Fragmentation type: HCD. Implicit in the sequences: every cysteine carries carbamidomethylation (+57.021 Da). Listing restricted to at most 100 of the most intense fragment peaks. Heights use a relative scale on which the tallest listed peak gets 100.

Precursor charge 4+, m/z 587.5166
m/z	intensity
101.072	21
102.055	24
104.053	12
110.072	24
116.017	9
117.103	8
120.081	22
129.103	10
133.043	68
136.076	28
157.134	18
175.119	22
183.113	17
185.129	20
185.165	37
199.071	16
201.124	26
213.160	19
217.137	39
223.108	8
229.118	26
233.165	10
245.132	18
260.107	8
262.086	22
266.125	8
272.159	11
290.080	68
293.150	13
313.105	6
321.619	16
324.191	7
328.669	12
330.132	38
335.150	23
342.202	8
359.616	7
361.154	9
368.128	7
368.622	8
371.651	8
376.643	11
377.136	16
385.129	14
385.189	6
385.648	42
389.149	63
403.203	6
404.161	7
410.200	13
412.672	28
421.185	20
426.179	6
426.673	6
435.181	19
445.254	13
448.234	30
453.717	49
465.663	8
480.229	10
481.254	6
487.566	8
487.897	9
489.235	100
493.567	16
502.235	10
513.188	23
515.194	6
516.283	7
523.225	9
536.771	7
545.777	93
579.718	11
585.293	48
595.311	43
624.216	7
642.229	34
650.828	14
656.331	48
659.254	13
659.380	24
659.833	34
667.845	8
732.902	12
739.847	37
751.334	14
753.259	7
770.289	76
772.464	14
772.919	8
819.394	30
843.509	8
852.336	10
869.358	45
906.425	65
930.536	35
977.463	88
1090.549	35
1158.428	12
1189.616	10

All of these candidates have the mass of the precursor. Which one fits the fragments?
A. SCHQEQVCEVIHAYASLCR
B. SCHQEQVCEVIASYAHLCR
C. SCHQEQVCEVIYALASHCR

Chosen: B (SCHQEQVCEVIASYAHLCR).

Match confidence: firm
Assignments: 101.072 = imm. Q, 102.055 = imm. E, 110.072 = imm. H, 133.043 = imm. C(cam), 136.076 = imm. Y, 157.134 = internal IA-CO, 175.119 = y1, 185.129 = internal IA, 185.165 = internal VI-CO, 201.124 = internal EV-CO, 213.160 = internal VI, 229.118 = internal EV, 260.107 = internal VC, 262.086 = internal CE-CO, 266.125 = internal HQ, 272.159 = internal IAS, 290.080 = internal CE, 293.150 = y4 2+, 313.105 = b5-NH3 2+, 321.619 = b5 2+, 324.191 = internal EVI-H2O, 328.669 = y5 2+, 335.150 = y2, 342.202 = internal EVI, 376.643 = b6-H2O 2+, 377.136 = b6-NH3 2+, 385.129 = b3, 385.648 = b6 2+, 389.149 = internal VCE, 410.200 = y6 2+, 426.179 = b7-H2O 2+, 426.673 = b7-NH3 2+, 435.181 = b7 2+, 448.234 = y3, 453.717 = y7 2+, 480.229 = y8-H2O 2+, 489.235 = y8 2+, 493.567 = y12 3+, 502.235 = internal CEVI, 513.188 = b4, 515.194 = b8 2+, 523.225 = internal HQEQ, 536.771 = y9-H2O 2+, 545.777 = y9 2+, 579.718 = b9 2+, 585.293 = y4, 595.311 = y10 2+, 624.216 = b5-H2O, 642.229 = b5, 650.828 = y11-H2O 2+, 656.331 = y5, 659.833 = y11 2+, 739.847 = y12 2+, 753.259 = b6-NH3, 770.289 = b6, 819.394 = y6, 852.336 = b7-NH3, 869.358 = b7, 906.425 = y7, 977.463 = y8, 1090.549 = y9, 1158.428 = b9, 1189.616 = y10